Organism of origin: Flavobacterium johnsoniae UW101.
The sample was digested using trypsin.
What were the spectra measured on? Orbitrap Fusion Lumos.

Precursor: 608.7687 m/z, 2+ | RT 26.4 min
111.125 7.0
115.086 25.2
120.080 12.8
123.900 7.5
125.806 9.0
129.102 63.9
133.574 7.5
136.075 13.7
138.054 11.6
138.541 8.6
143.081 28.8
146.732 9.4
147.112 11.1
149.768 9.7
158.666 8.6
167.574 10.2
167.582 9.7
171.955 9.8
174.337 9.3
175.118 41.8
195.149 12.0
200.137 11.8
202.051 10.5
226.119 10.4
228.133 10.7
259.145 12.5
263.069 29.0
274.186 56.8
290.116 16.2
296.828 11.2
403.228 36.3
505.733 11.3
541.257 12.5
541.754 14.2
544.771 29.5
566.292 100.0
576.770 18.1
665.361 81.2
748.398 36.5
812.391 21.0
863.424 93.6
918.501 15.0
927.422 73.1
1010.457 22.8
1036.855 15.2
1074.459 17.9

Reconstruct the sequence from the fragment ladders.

The precursor ion at m/z 608.7687 carries charge 2+, so its neutral mass is 1215.523 Da.

y series (read from the C-terminus; start 19.018, water plus a proton):
y1 175.118: +156.100 = R
y2 274.186: +99.068 = V
y3 403.228: +129.042 = E
y4 566.292: +163.064 = Y
y5 665.361: +99.069 = V
y6 812.391: +147.030 = M(+15.99)
y7 927.422: +115.031 = D
y8 1074.459: +147.037 = M(+15.99)
From the final y ion to the whole peptide (MH+): 142.07 = a mass that would fit A + A

b series, read from the N-terminus, beginning at a proton (1.007):
b2 143.081: +142.074 = a mass that would fit A + A
b3 290.116: +147.035 = M(+15.99)

The steps fix (142.074 Da)M(+15.99)DM(+15.99)VYEVR, where a mass stands for residues that they leave open.

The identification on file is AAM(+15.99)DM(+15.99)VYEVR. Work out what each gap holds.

142.074: AA, 142.074 by calculation
Total: 1215.526 Da calculated, 1215.523 Da from the precursor.

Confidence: very strong, 99%
Peak labels:
mz,ion
115.086,a2+
136.075,immonium Y
143.081,b2+
175.118,y1+
226.119,b3-CH4SO+
263.069,int M(+15.99)D
274.186,y2+
290.116,b3+
403.228,y3+
566.292,y4+
576.770,prec-CH4SO++
665.361,y5+
748.398,y6-CH4SO+
812.391,y6+
863.424,y7-CH4SO+
927.422,y7+
1010.457,y8-CH4SO+
1074.459,y8+